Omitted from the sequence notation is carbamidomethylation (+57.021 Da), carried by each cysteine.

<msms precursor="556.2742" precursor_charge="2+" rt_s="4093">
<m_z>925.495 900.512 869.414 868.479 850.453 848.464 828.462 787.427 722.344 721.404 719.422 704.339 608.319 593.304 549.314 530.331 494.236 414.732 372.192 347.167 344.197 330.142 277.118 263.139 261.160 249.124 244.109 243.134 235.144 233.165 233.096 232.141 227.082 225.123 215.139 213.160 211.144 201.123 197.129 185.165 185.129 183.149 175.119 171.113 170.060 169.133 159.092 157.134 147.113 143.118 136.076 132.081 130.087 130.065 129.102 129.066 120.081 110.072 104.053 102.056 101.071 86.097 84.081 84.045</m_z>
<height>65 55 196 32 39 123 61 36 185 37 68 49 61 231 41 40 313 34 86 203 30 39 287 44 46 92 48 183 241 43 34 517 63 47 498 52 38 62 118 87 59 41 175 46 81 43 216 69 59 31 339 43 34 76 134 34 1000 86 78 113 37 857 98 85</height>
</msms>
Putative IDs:
1) ELFEVFN(deam)GR: confident
Precursor mass error: -0.7 ppm; Matched intensity: 63%; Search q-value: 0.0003; Source protein: Dihydrolipoamide acetyltransferase (MXAN_1924, Q1DB05); Position in protein: 129-137; Measured neutral mass: 1110.534 Da; Residues whose order the peaks leave open: E1-L2
Ion assignments: y1 at 175.119 | y2 at 232.141 | y3 at 347.167 | y4 at 494.236 | y5 at 593.304 | y6 at 722.344 | y7 at 869.414 | b2 at 243.134 | y3-17 at 330.142 | y6-18 at 704.339 | b2-18 at 225.123 | b3-18 at 372.192 | a1 at 102.056 | a2 at 215.139 | int. LF-28 at 233.165 | int. FE-28 at 249.124 | int. LF at 261.160 | int. FE at 277.118 | imm E-18 at 84.045 | imm L/I at 86.097 | imm F at 120.081

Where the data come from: Species: Myxococcus xanthus DK 1622. The sample: strain: DK1622 derivative. Cleaved with trypsin. Instrument of acquisition: Q Exactive.